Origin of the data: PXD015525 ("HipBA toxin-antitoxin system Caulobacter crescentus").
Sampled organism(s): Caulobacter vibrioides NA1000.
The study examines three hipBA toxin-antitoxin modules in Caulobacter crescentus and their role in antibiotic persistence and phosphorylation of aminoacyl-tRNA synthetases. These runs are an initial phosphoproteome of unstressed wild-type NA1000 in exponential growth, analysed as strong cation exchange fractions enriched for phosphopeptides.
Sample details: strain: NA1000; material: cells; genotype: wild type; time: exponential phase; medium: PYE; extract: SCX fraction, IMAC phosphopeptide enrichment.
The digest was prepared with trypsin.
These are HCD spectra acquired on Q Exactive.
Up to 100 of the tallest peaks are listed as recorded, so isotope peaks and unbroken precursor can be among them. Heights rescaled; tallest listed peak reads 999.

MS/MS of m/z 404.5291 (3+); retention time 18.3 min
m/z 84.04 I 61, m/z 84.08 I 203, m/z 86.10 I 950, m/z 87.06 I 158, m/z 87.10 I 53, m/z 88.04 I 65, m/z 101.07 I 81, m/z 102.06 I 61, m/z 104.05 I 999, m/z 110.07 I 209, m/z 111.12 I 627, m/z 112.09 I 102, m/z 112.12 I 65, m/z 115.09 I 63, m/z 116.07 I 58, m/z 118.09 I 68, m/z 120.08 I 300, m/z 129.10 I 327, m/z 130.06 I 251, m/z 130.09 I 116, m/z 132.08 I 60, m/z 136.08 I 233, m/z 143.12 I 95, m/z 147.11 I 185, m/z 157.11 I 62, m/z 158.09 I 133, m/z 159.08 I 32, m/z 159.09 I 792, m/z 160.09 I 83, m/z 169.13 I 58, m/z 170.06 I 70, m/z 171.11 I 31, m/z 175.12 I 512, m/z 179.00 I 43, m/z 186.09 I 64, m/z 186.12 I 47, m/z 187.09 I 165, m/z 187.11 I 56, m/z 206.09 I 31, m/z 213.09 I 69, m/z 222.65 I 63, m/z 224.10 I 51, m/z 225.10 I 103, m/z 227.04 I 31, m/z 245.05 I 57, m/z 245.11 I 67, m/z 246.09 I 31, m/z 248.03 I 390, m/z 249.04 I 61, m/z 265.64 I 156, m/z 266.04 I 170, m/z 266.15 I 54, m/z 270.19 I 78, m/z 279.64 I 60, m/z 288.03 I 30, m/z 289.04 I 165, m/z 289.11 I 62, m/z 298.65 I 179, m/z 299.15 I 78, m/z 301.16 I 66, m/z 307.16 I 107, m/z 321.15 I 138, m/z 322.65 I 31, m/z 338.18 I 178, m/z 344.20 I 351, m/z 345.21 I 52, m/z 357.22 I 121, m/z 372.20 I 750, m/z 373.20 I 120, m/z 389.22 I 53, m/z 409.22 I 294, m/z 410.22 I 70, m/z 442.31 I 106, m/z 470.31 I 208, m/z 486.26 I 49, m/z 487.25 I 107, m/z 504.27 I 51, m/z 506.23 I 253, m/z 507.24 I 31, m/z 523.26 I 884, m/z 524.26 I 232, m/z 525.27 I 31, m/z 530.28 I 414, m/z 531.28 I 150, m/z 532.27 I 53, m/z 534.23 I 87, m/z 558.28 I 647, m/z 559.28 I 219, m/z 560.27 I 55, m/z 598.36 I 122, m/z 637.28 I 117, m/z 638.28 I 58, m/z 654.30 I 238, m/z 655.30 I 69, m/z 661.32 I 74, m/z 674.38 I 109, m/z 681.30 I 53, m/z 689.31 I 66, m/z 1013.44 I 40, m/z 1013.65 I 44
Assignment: RSGAWMNAYR [confident, 99%]
Formula: C52H78N18O14S; Precursor error: -0.9 ppm; Matched intensity: 53%; Bonds covered: 7 of 9; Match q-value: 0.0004; Source protein: Peptidyl-dipeptidase DCP (CCNA_03816, A0A0H3CG38); Position in protein: 444-453; Residues whose order the peaks leave open: R1-G3
Peak identities: y_1 (175.12), y_2 (338.18), y_3 (409.22), y_4 (523.26), y_5 (654.30), b_3 (301.16), b_4 (372.20), b_5 (558.28), b_5 2+ (279.64), b_6 (689.31), y_1-H2O (157.11), y_1-NH3 (158.09), y_2-NH3 (321.15), y_4-NH3 (506.23), y_5-NH3 (637.28), a_4 (344.20), a_5 (530.28), a_6 (661.32), int(NA) (186.09), int(MN) (246.09), N immonium (87.06), M immonium (104.05), R-NH3 immonium (112.09), Y immonium (136.08), W immonium (159.09), W immonium iso1 (160.09), a_4 iso1 (345.21), b_4 iso1 (373.20), y_3 iso1 (410.22), y_4-NH3 iso1 (507.24), y_4 iso1 (524.26), y_4 iso2 (525.27), a_5 iso1 (531.28), b_5 iso1 (559.28), y_5-NH3 iso1 (638.28), y_5 iso1 (655.30)